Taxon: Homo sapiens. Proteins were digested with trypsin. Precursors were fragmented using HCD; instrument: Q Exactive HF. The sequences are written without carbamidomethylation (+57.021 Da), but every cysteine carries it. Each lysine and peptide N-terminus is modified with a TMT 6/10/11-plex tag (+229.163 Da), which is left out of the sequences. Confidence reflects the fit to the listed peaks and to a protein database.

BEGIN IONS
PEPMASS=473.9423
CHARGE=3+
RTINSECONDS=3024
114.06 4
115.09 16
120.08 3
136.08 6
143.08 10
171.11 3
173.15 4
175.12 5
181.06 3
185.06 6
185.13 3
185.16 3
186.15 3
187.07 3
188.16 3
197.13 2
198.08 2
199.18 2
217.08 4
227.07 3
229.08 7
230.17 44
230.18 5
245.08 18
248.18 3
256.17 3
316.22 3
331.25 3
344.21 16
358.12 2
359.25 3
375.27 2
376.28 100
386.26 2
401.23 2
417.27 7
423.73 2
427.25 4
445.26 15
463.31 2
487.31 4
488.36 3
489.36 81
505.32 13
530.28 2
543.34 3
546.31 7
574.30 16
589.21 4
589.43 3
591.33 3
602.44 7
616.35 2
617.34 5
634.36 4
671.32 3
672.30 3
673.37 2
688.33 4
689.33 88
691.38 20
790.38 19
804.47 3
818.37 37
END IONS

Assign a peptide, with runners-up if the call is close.
  NTEDEILK (confidence 0.99)

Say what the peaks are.
m/z 376.28: y1
m/z 689.33: b4
m/z 489.36: y2
m/z 230.17: intact tag
m/z 818.37: b5
m/z 790.38: a5
m/z 245.08: int ED
m/z 344.21: b1
m/z 574.30: b3
m/z 445.26: b2
m/z 417.27: a2
m/z 546.31: a3
m/z 602.44: y3
m/z 427.25: b2-H2O
m/z 217.08: int ED-CO
m/z 672.30: b4-NH3
m/z 316.22: a1
m/z 671.32: b4-H2O
m/z 227.07: int ED-H2O
m/z 359.25: y1-NH3

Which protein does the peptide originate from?
Cell division cycle 5-like protein (CDC5L, Q99459), residues 13 to 20.